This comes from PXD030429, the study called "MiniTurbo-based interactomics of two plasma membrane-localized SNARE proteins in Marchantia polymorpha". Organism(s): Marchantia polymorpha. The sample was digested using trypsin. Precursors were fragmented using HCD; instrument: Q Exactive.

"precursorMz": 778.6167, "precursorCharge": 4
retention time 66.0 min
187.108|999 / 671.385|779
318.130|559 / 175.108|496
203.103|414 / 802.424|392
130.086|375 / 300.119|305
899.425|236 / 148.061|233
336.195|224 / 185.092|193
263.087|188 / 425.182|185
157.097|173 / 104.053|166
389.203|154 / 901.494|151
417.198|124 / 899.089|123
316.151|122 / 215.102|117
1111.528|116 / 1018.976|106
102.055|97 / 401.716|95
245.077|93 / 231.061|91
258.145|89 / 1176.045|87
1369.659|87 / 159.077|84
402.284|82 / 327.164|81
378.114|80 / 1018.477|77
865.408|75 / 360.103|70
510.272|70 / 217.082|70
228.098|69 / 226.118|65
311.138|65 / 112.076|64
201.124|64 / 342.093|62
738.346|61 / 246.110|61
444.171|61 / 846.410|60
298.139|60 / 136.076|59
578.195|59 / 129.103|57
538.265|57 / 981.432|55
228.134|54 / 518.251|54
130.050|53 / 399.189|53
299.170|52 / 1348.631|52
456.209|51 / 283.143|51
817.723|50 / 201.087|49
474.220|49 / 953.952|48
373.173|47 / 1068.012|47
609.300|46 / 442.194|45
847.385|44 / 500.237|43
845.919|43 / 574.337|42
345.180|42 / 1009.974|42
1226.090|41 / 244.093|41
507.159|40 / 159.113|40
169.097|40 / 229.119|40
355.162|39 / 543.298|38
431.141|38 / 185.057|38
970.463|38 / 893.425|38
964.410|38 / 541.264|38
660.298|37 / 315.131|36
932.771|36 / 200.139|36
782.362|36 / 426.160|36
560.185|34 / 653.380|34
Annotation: 102.055 [imm(E)], 104.053 [imm(M)], 129.103 [y1-H2O], 130.086 [y1-NH3], 159.077 [TG internal], 159.113 [SV-CO internal], 169.097 [SV-H2O internal], 175.108 [a2], 185.092 [b2-H2O], 187.108 [SV internal], 201.124 [VT internal], 203.103 [b2], 215.102 [DV internal], 217.082 [TD internal], 228.098 [TGS-H2O internal], 229.119 [VE internal], 246.110 [TGS internal], 258.145 [VTG internal], 298.139 [TDV-H2O internal], 300.119 [b3-H2O], 316.151 [TDV internal], 318.130 [b3], 327.164 [TDK-H2O internal], 336.195 [y6^2], 345.180 [TDK internal], 373.173 [DVTG internal], 389.203 [a4], 399.189 [b4-H2O], 401.716 [y7^2], 402.284 [y3], 417.198 [b4], 474.220 [ETDK internal], 500.237 [b5-H2O], 518.251 [b5], 574.337 [y5], 653.380 [y6-H2O], 671.385 [y6], 802.424 [y7], 845.919 [y15^2], 846.410 [y23^3], 865.408 [y24^3], 899.089 [y25^3], 899.425 [y25^3 iso1], 901.494 [y8], 953.952 [y17^2], 970.463 [y27^3], 1018.477 [y18^2], 1018.976 [y18^2 iso1], 1068.012 [y19^2], 1111.528 [y20^2], 1176.045 [y21^2]
Best hit: TTDVTGSVESVETDKGEETNMVMPGDRVK (prob. 99%)
Modifications: none
Elemental formula: C126H211N35O52S2
Precursor error: -0.2 ppm
Explained intensity: 72%
Backbone bonds with an ion: 16 of 28
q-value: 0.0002
Order not fixed by the main ion series: S7-V8, T13-D14, K15-M21, G25-D26, R27-K29